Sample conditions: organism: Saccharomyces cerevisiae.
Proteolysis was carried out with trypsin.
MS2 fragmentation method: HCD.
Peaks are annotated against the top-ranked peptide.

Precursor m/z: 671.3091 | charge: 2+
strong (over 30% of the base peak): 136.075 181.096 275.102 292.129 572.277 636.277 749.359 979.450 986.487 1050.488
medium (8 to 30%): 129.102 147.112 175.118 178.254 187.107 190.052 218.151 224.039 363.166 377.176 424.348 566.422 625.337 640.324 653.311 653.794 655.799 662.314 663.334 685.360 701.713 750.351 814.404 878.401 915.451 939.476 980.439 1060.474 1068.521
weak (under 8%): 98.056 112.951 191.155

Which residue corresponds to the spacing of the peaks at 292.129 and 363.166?
Taking the difference yields 71.037, in agreement with alanine (A), residue mass 71.037.

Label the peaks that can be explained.
136.075 immonium Y; 175.118 y1+; 275.102 b2-NH3+; 292.129 b2+; 363.166 b3+; 572.277 y5-CH4SO+; 636.277 y5+; 685.360 y6-CH4SO+; 749.359 y6+; 814.404 y7-CH4SO+; 878.401 y7+; 915.451 y8-CH4SO+; 979.450 y8+; 986.487 y9-CH4SO+; 1050.488 y9+

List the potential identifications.
  YQATELGEQM[Oxidation]R | confident

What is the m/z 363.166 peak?
At m/z 363.166 the ion is b3+, which denotes the first 3 residues (YQA), charge 1+.

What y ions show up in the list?
y1, y5, y6, y7, y8 and y9.